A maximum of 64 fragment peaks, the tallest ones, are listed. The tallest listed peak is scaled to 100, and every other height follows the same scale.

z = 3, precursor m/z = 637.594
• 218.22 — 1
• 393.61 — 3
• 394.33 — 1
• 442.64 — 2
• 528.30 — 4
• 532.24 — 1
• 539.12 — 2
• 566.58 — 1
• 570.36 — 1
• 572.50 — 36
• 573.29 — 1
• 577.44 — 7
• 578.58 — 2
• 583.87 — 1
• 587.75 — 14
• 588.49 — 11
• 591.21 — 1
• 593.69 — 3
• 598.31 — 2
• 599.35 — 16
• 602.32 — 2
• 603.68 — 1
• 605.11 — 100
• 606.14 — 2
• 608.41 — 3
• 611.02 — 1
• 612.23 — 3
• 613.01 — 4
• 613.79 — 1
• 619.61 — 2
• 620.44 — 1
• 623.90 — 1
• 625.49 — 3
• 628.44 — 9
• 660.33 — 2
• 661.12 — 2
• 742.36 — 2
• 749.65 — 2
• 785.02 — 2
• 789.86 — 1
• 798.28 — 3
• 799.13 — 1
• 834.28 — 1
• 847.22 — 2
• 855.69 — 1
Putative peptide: SNKNFS[Phospho]PGDVS[Phospho]DREAK
Confidence in the match: 95%
PTMs: phosphorylation on S6 and phosphorylation on S11
Formula: C72H117N23O34P2
Monoisotopic mass: 1909.7609 Da
Matched intensity: 43%
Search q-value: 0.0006
Fragment ions:
  577.44 y10^2
  605.11 p-98^3
  660.33 b6-98
  742.36 y13-98^2
  798.28 b14-98^2

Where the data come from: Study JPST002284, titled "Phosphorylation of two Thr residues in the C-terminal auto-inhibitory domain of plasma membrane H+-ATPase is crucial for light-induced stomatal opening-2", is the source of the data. The material is from Arabidopsis thaliana. Protease used: trypsin. MS/MS acquired on LTQ Orbitrap. Expect fragment mass errors of up to 0.5 m/z.